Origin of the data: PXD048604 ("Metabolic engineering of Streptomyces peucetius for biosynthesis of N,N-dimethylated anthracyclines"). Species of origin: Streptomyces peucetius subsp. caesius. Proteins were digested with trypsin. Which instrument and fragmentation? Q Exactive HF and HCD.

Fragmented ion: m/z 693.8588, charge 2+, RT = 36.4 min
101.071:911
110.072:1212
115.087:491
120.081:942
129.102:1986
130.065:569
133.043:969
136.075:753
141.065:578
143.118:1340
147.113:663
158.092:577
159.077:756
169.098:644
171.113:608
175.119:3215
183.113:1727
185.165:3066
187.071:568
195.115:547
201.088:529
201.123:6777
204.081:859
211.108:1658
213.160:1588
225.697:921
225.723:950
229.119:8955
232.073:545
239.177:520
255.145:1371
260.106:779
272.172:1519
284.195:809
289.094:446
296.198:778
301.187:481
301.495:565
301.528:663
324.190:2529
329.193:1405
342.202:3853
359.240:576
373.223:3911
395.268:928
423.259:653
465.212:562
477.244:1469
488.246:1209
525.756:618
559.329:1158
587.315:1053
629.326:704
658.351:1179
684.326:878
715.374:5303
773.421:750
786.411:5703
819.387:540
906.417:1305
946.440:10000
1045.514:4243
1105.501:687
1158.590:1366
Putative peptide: EVLVC[+57.0215]AGAVDTPR (confidence 0.99)
Molecular formula: C58H99N17O20S
Calculated mass: 1385.6973 Da
Share of listed intensity explained: 70%
Bonds covered: 11 of 12
Protein: GMC family oxidoreductase N-terminal domain-containing protein (OGH68_22450, A0ABY6IAR3)
Measured neutral mass: 1385.703 Da
Order not shown by the fragments: E1-V2
Fragment ions:
mz,ion
175.119,y1
272.172,y2
373.223,y3
488.246,y4
587.315,y5
658.351,y6
715.374,y7
786.411,y8
946.440,y9
1045.514,y10
1158.590,y11
229.119,b2
342.202,b3
158.092,y1-NH3
255.145,y2-NH3
465.212,y9-NH3^2+
211.108,b2-H2O
324.190,b3-H2O
423.259,b4-H2O
201.123,a2
185.165,int VL-CO
204.081,int C[+57.0215]A-CO
213.160,int VL
232.073,int C[+57.0215]A
260.106,int VC[+57.0215]
133.043,C(cam) immonium
Probably co-isolated: GLIAQSTDEDALR, charge 2, m/z 694.86; its peaks: b2 171.113, b3 284.195, y3 359.240, y7 819.387, y8 906.417